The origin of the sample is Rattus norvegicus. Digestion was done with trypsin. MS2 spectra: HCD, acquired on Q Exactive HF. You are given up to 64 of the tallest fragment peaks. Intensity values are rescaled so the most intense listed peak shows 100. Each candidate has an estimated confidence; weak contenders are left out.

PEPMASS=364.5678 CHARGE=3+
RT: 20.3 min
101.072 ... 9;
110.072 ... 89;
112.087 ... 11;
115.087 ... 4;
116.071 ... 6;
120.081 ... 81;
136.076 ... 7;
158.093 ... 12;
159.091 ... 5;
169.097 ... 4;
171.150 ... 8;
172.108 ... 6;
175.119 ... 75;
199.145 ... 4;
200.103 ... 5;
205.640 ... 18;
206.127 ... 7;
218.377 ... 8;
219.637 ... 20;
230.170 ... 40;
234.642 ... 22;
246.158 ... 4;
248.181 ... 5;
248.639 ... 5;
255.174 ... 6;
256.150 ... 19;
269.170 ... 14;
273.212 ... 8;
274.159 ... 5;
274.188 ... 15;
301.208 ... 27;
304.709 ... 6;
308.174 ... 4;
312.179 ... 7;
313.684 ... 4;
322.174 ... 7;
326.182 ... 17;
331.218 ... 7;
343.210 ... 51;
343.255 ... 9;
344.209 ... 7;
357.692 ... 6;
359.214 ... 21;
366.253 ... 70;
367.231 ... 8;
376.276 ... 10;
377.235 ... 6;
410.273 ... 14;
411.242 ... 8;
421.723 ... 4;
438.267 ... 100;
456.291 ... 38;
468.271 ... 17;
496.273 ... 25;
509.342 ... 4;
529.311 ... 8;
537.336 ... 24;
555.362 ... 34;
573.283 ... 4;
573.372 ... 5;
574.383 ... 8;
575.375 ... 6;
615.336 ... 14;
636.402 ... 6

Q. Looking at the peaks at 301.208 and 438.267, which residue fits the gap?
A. A residue mass of 137.059, that of histidine (H), matches the observed gap of 137.059.

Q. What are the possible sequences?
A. [TMT6plex]-AHVVLPAR
Confidence in the match: confident

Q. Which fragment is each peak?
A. {"110.072": "imm(H)", "112.087": "imm(R-17)", "158.093": "y1-17", "169.097": "int(PA)", "171.150": "int(VV-28)", "172.108": "y3^2", "175.119": "y1", "199.145": "int(VV)", "219.637": "b2^2", "230.170": "intact tag", "246.158": "y2", "269.170": "b3^2", "273.212": "a1", "301.208": "b1", "326.182": "y3-17", "343.210": "y3", "410.273": "a2", "438.267": "b2", "456.291": "y4", "509.342": "a3", "537.336": "b3", "555.362": "y5", "636.402": "b4"}